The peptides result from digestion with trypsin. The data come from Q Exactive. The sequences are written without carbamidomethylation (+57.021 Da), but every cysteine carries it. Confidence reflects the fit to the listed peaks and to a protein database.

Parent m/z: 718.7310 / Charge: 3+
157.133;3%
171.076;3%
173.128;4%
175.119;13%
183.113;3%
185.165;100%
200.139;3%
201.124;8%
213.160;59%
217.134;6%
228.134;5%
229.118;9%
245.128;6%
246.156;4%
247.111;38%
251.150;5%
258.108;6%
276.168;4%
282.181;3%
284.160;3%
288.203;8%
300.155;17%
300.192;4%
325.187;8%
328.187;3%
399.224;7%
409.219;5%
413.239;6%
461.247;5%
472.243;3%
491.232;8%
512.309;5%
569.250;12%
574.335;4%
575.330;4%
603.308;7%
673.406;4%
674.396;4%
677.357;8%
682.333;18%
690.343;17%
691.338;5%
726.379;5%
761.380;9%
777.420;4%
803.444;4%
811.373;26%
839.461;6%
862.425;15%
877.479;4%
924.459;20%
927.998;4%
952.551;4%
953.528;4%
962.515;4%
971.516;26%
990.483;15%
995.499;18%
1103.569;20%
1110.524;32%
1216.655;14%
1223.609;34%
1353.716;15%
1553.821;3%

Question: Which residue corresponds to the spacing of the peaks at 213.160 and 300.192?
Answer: The residue matching the gap of 87.032 is serine (S), residue mass 87.032.

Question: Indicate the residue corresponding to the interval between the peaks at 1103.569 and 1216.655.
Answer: The gap equals 113.086 and corresponds to leucine or isoleucine (L/I), which has a residue mass of 113.084.

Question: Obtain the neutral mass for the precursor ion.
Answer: Computed: 2153.171 Da. Method: (m/z − 1.00728) × 3.

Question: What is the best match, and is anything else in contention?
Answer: VLSTSITVHLLQTASGEELR
ID confidence: 0.99

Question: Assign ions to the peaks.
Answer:
185.17	a2
213.16	b2
971.52	y18^2
1103.57	y10
690.34	y6
862.43	y8
1353.72	y12
990.48	y9
1216.66	y11
175.12	y1
761.38	y7
288.20	y2
677.36	y12^2
201.12	LS internal
603.31	y5
251.15	HL internal
877.48	y16^2
928.00	y17^2
300.19	b3
962.52	y18-H2O^2
777.42	y14^2
173.13	LS-CO internal
1553.82	y14
183.11	LS-H2O internal
282.18	b3-H2O